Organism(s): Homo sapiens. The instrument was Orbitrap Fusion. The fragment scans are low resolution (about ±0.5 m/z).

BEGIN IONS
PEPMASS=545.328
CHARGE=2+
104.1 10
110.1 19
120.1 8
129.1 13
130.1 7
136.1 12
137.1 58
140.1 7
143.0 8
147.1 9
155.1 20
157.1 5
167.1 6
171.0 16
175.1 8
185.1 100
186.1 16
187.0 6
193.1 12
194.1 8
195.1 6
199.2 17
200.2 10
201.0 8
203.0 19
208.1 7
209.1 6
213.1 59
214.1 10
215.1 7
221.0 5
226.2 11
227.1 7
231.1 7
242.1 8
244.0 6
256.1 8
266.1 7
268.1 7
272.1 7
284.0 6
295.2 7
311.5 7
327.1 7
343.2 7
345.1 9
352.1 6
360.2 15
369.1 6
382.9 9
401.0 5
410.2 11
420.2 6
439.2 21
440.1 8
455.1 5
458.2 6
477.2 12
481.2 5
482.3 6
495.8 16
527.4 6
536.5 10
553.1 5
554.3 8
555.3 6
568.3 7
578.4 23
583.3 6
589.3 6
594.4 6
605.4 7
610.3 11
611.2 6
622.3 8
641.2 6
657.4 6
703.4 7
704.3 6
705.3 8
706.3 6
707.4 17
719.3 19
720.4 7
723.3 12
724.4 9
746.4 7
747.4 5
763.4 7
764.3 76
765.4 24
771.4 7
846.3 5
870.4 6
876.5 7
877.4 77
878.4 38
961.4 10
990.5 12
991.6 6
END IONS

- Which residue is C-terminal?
  Lysine (K)

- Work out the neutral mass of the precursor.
  From (m/z − 1.00728) × 2 we get 1088.641 Da.

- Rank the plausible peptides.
  VLLGETGK(+8)EK(+8)
Match confidence: 0.99

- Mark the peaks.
  155.1 y1 +K(+8)
284.0 y2 +E
420.2 y3 +K(+8)
477.2 y4 +G
578.4 y5 +T
707.4 y6 +E
764.3 y7 +G
382.9 y7^2
877.4 y8 +L
439.2 y8^2
990.5 y9 +L
495.8 y9^2
213.1 b2 +VL
137.1 y1-H2O
266.1 y2-H2O
746.4 y7-H2O
185.1 a2
536.5 precursor-H2O^2
765.4 y7 13C
878.4 y8 13C
991.6 y9 13C

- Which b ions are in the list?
  b2.

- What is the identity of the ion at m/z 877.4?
  The ion y8 gives the peak at m/z 877.4; it corresponds to the last 8 residues (LGETGKEK), charge 1+.